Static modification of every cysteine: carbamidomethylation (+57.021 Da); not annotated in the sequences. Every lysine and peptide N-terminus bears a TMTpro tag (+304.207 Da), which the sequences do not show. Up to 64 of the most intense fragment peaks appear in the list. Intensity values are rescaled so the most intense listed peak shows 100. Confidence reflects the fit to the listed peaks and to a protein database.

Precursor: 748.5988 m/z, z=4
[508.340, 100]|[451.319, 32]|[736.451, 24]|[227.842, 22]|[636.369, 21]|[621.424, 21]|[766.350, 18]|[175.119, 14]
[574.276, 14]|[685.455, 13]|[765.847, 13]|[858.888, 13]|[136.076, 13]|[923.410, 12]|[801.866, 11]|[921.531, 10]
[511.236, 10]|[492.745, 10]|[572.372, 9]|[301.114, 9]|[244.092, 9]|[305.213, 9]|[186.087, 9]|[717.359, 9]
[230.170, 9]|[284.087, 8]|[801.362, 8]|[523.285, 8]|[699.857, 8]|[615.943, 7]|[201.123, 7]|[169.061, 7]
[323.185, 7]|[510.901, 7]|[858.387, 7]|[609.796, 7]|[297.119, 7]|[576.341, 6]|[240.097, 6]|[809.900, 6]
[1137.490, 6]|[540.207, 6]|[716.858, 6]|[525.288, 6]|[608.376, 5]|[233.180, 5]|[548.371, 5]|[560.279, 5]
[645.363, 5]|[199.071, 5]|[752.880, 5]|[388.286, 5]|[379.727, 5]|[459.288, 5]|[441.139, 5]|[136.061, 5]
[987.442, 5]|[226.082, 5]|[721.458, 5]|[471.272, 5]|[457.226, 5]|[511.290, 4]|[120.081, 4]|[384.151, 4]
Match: RDS[Phospho]LGAYAS[Phospho]QDANEQGQDLGK, secure, 99%
Modified residues: phosphorylation on S3 and phosphorylation on S9 | Formula: C106[13C]14H195N31[15N]4O49P2 | Theoretical neutral mass: 2990.3669 Da | Mass error: -0.3 ppm | Bonds covered: 10 of 20 | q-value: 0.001 | Protein: 182 kDa tankyrase-1-binding protein (TNKS1BP1, Q9C0C2) | Position in protein: 891-911 | Taxon: Homo sapiens | Precursor neutral mass: 2990.366 Da | Stretches of unproven order: R1-D2, S3-G5, S9-Q15, G16-Q17
Marked peaks:
136.08,Y immonium
186.09,int. AN
244.09,int. QD
301.11,int. DAN
305.21,cleaved tag
323.19,b3-H3PO4++
379.73,b4-H3PO4++
451.32,y1
457.23,b5++
492.75,b6++
508.34,y2
525.29,b7-H3PO4++
574.28,b7++
576.34,b2
609.80,b8++
621.42,y3
645.36,b3-H3PO4
736.45,y4
765.85,b11-H3PO4++
766.35,b11-H3PO4++ M+1
801.36,b12-H3PO4++
801.87,b12-H3PO4++ M+1
858.39,b13-H3PO4++
858.89,b13-H3PO4++ M+1
921.53,y6

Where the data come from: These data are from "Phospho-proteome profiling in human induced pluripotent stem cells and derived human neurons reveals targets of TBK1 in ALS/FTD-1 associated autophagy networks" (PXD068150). This sample is of Homo sapiens origin. The proteins had been digested by trypsin. Peptide fragmentation: HCD.